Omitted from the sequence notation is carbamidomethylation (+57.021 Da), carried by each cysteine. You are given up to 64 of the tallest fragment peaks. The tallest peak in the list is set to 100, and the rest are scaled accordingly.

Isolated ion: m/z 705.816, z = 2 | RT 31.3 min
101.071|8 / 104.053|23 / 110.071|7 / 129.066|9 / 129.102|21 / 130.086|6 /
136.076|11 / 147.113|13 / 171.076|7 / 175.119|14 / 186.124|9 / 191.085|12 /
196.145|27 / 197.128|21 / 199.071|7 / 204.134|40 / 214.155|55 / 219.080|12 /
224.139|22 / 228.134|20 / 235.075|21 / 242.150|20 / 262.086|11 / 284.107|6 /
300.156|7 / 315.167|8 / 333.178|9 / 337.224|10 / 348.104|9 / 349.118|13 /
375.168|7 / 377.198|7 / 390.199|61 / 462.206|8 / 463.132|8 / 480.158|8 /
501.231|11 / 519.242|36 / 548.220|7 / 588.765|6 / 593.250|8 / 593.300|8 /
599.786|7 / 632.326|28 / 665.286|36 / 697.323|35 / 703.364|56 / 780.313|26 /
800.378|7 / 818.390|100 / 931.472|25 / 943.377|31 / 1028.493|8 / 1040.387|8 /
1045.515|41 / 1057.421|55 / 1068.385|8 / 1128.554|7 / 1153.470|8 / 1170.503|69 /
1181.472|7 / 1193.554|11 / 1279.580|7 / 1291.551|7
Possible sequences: {"MSM[+15.9949]NLDALEGEGK": "65%", "M[+15.9949]SMNLDALEGEGK": "30%"}
Source protein: Beta sliding clamp (dnaN, A0A0H5B8Y4)
Species: Prevotella intermedia
Peaks accounted for, assuming the first:
101.071|8 "n/a" / 104.053|23 "immonium M" / 110.071|7 "n/a" / 129.066|9 "n/a" / 129.102|21 "y1-H2O" / 130.086|6 "y1-NH3" /
136.076|11 "n/a" / 147.113|13 "y1" / 171.076|7 "n/a" / 175.119|14 "n/a" / 186.124|9 "y2-H2O" / 191.085|12 "a2" /
196.145|27 "n/a" / 197.128|21 "n/a" / 199.071|7 "n/a" / 204.134|40 "y2" / 214.155|55 "n/a" / 219.080|12 "b2" /
224.139|22 "n/a" / 228.134|20 "internal NL" / 235.075|21 "internal SM[+15.9949]" / 242.150|20 "n/a" / 262.086|11 "internal M[+15.9949]N" / 284.107|6 "n/a" /
300.156|7 "internal LDA" / 315.167|8 "y3-H2O" / 333.178|9 "y3" / 337.224|10 "n/a" / 348.104|9 "b3-H2O" / 349.118|13 "internal SM[+15.9949]N" /
375.168|7 "internal M[+15.9949]NL" / 377.198|7 "n/a" / 390.199|61 "y4" / 462.206|8 "n/a" / 463.132|8 "b4-NH3" / 480.158|8 "b4" /
501.231|11 "y5-H2O" / 519.242|36 "y5" / 548.220|7 "n/a" / 588.765|6 "n/a" / 593.250|8 "n/a" / 593.300|8 "n/a" /
599.786|7 "n/a" / 632.326|28 "y6" / 665.286|36 "n/a" / 697.323|35 "n/a" / 703.364|56 "y7" / 780.313|26 "n/a" /
800.378|7 "y8-H2O" / 818.390|100 "y8" / 931.472|25 "y9" / 943.377|31 "n/a" / 1028.493|8 "y10-NH3" / 1040.387|8 "n/a" /
1045.515|41 "y10" / 1057.421|55 "n/a" / 1068.385|8 "n/a" / 1128.554|7 "y11-CH4SO" / 1153.470|8 "n/a" / 1170.503|69 "n/a" /
1181.472|7 "n/a" / 1193.554|11 "n/a" / 1279.580|7 "y12" / 1291.551|7 "n/a"
Probable co-eluting peptide: QILNYDCQMAR, charge 2, m/z 706.32; its peaks: y1 (175.119), b2 (242.150), y3 (377.198), y5 (665.286), y6 (780.313), y7 (943.377), y8 (1057.421), y9 (1170.503)

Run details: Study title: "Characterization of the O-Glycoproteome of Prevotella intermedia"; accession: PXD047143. Sample organism: Prevotella intermedia ATCC 25611 = DSM 20706. Sample conditions: strain: ATCC 25611. The peptides result from digestion with trypsin. The data come from Orbitrap Fusion Lumos.